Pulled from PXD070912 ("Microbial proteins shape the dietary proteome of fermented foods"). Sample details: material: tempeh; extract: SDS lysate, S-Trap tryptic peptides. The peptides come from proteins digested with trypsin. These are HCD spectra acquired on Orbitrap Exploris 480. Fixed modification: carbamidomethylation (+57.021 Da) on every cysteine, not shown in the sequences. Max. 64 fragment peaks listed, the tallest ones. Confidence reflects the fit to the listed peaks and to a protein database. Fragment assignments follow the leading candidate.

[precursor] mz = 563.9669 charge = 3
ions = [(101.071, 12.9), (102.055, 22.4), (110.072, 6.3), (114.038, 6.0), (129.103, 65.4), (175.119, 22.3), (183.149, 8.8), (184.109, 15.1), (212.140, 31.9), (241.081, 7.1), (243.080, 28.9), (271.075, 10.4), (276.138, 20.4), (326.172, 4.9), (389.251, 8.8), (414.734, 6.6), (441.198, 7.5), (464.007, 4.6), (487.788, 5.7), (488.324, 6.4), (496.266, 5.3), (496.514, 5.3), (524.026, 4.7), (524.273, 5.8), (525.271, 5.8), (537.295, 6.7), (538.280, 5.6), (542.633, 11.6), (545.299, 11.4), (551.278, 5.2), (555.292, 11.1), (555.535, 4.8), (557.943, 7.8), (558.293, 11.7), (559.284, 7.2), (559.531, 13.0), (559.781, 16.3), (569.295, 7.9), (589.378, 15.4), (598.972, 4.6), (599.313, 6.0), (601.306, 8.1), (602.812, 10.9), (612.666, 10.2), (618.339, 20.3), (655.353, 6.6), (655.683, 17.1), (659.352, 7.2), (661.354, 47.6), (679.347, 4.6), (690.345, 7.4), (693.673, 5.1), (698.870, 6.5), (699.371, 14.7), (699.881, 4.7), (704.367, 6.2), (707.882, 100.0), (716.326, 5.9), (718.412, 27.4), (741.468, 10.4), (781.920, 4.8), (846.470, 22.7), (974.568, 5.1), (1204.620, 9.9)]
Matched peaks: 707.882 (y12^2+), 212.140 (b2-CH4SO), 718.412 (y6), 846.470 (y7), 102.055 (immonium E), 175.119 (y1), 276.138 (b2), 699.371 (y12-NH3^2+), 101.071 (immonium Q), 558.293 (precursor-NH3^3+), 542.633 (precursor-CH4SO^3+), 545.299 (y9^2+), 602.812 (y10^2+), 1204.620 (y10), 389.251 (y3), 601.306 (b5), 569.295 (int. PIDDK), 441.198 (int. PIDD), 659.352 (y11^2+), 414.734 (y7-H2O^2+), 698.870 (y12-H2O^2+), 488.324 (y4), 716.326 (b6), 487.788 (y8^2+), 974.568 (y8), 326.172 (int. PID)
Call: M(ox)KPIDDKQETVTIR
Confidence: very high
Formula: C71H124N20O25S | Precursor error: +1.3 ppm | Explained intensity: 49% | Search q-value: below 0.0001 | Precursor neutral mass: 1688.879 Da | Order not shown by the fragments: M1-K2, E9-T10, T12-I13